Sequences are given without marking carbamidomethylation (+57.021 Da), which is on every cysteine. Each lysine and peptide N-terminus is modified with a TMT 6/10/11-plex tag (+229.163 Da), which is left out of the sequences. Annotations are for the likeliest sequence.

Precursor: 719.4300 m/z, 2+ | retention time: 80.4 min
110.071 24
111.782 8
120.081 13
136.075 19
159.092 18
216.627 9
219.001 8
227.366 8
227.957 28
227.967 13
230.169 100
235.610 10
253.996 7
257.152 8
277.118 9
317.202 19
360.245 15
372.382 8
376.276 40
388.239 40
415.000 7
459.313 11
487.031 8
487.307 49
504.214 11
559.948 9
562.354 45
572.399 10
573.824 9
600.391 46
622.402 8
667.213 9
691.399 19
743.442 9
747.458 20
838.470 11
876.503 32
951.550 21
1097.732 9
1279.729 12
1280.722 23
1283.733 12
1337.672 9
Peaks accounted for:
- 376.276: y1 +K
- 562.354: y2 +W
- 691.399: y3 +E
- 838.470: y4 +F
- 951.550: y5 +L
- 317.202: b1 +S
- 388.239: b2 +A
- 487.307: b3 +V
- 600.391: b4 +L
- 747.458: b5 +F
- 876.503: b6 +E
- 360.245: a2
- 459.313: a3
- 572.399: a4
- 277.118: internal-FE
- 120.081: immonium F
- 159.092: immonium W
- 230.169: cleaved tag
Best hit: SAVLFEWK
Confidence in the match: almost certain
Error: +1.5 ppm

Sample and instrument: Organism(s): Drosophila melanogaster. Experimental condition: material: embryos; time: 18-24 h after egg laying; extract: anti-HA immunoprecipitation; mixed conditions: BRWD3-HA IP and Oregon-R control IP, 3 replicates each. The protease used was trypsin. Fragmentation by HCD; spectra measured on Orbitrap Fusion.